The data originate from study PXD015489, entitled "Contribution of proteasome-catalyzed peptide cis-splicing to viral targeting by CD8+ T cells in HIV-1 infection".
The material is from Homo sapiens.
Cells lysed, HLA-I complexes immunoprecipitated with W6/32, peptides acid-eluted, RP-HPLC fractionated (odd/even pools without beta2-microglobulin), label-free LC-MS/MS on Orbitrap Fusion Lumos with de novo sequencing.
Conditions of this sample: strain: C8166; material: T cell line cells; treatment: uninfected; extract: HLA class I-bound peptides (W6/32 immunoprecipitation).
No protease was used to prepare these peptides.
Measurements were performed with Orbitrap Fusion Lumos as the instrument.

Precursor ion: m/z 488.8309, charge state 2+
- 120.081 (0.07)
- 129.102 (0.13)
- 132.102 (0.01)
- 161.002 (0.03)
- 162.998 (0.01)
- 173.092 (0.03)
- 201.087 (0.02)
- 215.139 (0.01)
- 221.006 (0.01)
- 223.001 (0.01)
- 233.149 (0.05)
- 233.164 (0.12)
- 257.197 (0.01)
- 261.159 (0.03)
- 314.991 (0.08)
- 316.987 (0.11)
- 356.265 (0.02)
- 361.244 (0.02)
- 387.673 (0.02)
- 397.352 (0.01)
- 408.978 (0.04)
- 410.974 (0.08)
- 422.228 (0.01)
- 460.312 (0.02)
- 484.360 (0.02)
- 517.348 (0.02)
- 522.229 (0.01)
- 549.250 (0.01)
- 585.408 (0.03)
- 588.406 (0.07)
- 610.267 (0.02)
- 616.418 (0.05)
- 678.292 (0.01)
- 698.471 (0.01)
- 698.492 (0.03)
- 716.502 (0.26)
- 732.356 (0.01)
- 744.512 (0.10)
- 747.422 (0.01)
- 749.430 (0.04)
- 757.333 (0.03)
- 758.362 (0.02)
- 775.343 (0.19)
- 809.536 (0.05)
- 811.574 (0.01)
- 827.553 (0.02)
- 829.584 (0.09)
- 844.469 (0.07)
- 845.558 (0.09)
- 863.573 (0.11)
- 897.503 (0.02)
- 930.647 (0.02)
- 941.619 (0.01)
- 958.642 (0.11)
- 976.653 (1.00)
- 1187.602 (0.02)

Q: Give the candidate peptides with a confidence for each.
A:
#1 FLKKVKTL (99%)

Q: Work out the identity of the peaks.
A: 120.081 is imm F, 132.102 is y1, 215.139 is y2-18, 233.149 is y2, 233.164 is a2, 261.159 is b2, 356.265 is int. KKV, 361.244 is y3, 460.312 is y4, 484.360 is int. KKVK, 517.348 is b4, 588.406 is y5, 616.418 is b5, 698.492 is y6-18, 716.502 is y6, 744.512 is b6, 811.574 is y7-18, 827.553 is b7-18, 829.584 is y7, 845.558 is b7, 976.653 is prec